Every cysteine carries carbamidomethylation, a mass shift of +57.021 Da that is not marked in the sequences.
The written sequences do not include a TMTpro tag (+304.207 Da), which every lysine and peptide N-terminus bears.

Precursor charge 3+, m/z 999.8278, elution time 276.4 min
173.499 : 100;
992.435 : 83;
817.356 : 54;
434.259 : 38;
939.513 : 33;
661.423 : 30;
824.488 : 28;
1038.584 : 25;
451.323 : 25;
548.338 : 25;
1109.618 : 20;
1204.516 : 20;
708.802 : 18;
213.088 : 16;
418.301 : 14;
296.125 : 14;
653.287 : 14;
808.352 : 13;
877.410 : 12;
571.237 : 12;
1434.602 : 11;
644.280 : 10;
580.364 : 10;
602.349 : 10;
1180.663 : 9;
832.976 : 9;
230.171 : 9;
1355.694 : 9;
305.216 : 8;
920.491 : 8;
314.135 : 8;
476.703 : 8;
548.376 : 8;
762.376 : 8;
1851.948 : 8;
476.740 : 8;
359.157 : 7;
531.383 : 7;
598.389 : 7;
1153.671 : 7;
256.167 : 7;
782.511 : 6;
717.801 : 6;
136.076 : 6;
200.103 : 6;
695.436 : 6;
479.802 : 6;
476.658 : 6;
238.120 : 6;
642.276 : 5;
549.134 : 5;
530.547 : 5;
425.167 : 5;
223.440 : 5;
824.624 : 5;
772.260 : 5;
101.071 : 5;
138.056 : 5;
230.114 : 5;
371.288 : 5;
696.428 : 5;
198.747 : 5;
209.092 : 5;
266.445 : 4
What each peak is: 101.071 imm(Q), 136.076 imm(Y), 200.103 int QA, 213.088 int DP, 256.167 int AAL, 296.125 int PDT-H2O, 305.216 whole tag, 314.135 int PDT, 359.157 int TEQ, 434.259 b1+, 451.323 y1+, 548.338 y2+, 571.237 int PDTEQ, 602.349 b3+, 642.276 int PDTEQA, 661.423 y3+, 762.376 b4+, 824.488 y4+, 877.410 b5+, 939.513 y5+, 992.435 b6+, 1038.584 y6+, 1109.618 y7+, 1180.663 y8+, 1204.516 b8+, 1434.602 b10+
Putative peptide: EPACDDPDTEQAALAAVDYIN[-17.0265]K - 75%
Observed mass: 2996.462 Da

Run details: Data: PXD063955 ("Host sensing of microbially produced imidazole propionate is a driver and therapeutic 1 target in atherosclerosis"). Taxon: Mus musculus. The protease used was trypsin. How were the spectra acquired? On Orbitrap Fusion, using HCD.